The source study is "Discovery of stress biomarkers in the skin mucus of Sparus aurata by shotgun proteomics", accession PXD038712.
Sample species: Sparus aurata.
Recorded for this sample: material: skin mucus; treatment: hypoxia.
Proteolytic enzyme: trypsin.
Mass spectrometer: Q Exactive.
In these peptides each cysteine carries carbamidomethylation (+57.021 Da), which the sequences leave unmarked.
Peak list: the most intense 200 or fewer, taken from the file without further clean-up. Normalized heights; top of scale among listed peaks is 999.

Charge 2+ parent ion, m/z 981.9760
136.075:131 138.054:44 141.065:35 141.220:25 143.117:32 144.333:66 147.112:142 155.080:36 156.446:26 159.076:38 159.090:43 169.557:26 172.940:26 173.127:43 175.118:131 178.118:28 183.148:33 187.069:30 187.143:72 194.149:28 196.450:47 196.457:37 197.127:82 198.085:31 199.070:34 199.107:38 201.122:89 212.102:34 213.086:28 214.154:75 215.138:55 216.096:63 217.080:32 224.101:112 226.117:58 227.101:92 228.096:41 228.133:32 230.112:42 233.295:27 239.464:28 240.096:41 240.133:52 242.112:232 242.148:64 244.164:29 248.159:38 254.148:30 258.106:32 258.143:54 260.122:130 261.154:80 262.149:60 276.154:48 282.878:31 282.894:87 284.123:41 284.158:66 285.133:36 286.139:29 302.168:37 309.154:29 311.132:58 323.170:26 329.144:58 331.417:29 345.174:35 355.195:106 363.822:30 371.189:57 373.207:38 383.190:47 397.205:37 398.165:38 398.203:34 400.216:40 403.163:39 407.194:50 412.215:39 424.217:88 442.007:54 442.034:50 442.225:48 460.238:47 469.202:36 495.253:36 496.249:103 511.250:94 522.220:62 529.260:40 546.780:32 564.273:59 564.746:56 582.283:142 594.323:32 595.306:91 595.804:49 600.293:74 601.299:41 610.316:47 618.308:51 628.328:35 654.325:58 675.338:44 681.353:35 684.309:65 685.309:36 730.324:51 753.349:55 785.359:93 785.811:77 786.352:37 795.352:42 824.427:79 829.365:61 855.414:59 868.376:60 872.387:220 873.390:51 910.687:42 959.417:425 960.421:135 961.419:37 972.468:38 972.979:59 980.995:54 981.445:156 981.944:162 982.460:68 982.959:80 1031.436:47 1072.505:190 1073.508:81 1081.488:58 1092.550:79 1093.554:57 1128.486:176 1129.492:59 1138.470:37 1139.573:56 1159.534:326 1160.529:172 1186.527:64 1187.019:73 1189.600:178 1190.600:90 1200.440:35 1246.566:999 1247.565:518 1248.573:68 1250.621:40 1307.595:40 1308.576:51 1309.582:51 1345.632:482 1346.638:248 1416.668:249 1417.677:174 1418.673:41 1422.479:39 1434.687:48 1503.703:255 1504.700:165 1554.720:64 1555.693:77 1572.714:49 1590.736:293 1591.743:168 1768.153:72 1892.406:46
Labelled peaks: 175.12 is y1 +R, 262.15 is y2 +S, 496.25 is y4 +SF, 684.31 is y6 +GM, 785.36 is y7 +T, 872.39 is y8 +S, 959.42 is y9 +S, 1072.51 is y10 +L, 1159.53 is y11 +S, 1246.57 is y12 +S, 1345.63 is y13 +V, 1416.67 is y14 +A, 1503.70 is y15 +S, 1590.74 is y16 +S, 159.08 is b2 +AS, 260.12 is b3 +T, 373.21 is b4 +L, 460.24 is b5 +S, 618.31 is b7 +SA, 1554.72 is b17, 1572.71 is y16-H2O, 141.07 is b2-H2O, 242.11 is b3-H2O, 355.20 is b4-H2O, 442.23 is b5-H2O, 529.26 is b6-H2O, 600.29 is b7-H2O, 173.13 is internal LS-CO, 187.14 is internal TL-CO, 197.13 is internal TL-H2O, 201.12 is internal LS, 215.14 is internal TL, 240.13 is internal SAV-H2O, 258.14 is internal SAV, 284.16 is internal STL-H2O, 302.17 is internal STL, 345.17 is internal SSAV, 601.30 is b7-H2O M+1, 685.31 is y6 M+1, 873.39 is y8 M+1, 960.42 is y9 M+1, 961.42 is y9 M+2, 1073.51 is y10 M+1, 1160.53 is y11 M+1, 1247.57 is y12 M+1, 1248.57 is y12 M+2, 1346.64 is y13 M+1, 1417.68 is y14 M+1, 1418.67 is y14 M+2, 1504.70 is y15 M+1, 1591.74 is y16 M+1
ID: ASTLSSAVSSLSSTGMSFSR
Assignment confidence: 0.99
Modified residues: none
Theoretical neutral mass: 1961.9364 Da
Precursor mass error: +0.5 ppm
Share of listed intensity explained: 53%
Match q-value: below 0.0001
Protein's organism: Sparus aurata